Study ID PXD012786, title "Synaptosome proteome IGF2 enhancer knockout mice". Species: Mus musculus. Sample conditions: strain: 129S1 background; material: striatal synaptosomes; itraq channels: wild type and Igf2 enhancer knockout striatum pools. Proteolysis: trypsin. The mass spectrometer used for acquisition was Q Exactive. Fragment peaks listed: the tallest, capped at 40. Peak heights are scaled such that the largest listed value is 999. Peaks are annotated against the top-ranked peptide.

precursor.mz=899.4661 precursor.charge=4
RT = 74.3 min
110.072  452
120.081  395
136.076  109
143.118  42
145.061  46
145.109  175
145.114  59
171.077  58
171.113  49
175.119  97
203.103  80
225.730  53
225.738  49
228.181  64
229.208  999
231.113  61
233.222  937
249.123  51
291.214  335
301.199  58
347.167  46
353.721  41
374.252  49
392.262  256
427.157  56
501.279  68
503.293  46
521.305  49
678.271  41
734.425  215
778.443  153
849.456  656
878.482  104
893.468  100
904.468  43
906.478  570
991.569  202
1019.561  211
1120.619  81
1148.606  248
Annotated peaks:
m/z 120.081: F immonium
m/z 143.118: internal-GL-CO
m/z 145.061: internal-SG
m/z 145.109: cleaved tag
m/z 171.113: internal-GL
m/z 203.103: internal-TT
m/z 231.113: internal-FT-H2O
m/z 249.123: internal-FT
m/z 291.214: y1
m/z 374.252: y2-H2O
m/z 392.262: y2
m/z 501.279: b7-H2O++
m/z 503.293: y3-H2O
m/z 521.305: y3
m/z 734.425: b4
m/z 778.443: y6
m/z 849.456: b5
m/z 878.482: a6
m/z 906.478: b6
m/z 991.569: a7
m/z 1019.561: b7
m/z 1148.606: b8
Top candidate: (itraq4)-TK(itraq4)SEN(deam)GLEFTSSGSANTETTK(itraq4)VNGSLETK(itraq4)
Posterior probability: 90%
Other contenders: none
PTMs: an iTRAQ 4-plex tag on the N-terminus, an iTRAQ 4-plex tag on K2, deamidation on N5, an iTRAQ 4-plex tag on K21 and an iTRAQ 4-plex tag on K29
Mass error: -1.2 ppm
Cleavages seen: 9 of 28
Taxon: Mus musculus